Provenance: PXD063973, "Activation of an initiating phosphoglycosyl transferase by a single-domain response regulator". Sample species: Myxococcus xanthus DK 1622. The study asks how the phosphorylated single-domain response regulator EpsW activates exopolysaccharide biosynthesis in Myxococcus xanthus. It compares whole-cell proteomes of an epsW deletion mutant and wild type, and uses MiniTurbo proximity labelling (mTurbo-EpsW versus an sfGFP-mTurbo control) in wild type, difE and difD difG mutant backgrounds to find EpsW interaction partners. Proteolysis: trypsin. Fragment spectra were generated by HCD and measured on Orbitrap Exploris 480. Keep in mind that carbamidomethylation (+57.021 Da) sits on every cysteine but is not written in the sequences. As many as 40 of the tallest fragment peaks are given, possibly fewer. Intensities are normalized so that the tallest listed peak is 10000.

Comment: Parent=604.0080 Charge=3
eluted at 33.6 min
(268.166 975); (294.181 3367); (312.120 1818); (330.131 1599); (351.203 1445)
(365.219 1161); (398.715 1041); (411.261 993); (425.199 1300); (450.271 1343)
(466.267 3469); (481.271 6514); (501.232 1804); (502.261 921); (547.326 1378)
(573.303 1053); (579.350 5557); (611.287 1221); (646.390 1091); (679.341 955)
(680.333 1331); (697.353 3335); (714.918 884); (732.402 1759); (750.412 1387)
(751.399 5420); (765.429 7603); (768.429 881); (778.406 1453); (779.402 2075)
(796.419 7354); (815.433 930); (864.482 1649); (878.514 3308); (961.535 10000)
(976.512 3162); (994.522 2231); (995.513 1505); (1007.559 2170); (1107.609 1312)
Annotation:
751.399	y6
864.482	y7
961.535	y8
481.271	y8^2+
750.412	b8
732.402	b8-H2O
268.166	APV internal
411.261	TVPI internal
573.303	PIYQA internal
Sequences that fit:
1) NAPVPIGTVPIYQALEK | very likely, 90%
Modified residues: none | Molecular formula: C84H136N20O24 | Calculated monoisotopic mass: 1809.0036 Da | Precursor mass error: -0.8 ppm | Intensity explained: 30% | Source protein: Phosphomethylpyrimidine synthase (thiC, Q1D4L3) | Protein positions: 278-294
Likely interfering peptide: EAELWLTAFK (2+), giving y2 294.181, b3 330.131, y3 365.219, y4 466.267, y5 579.350, y6 765.429, y7 878.514, y8 1007.559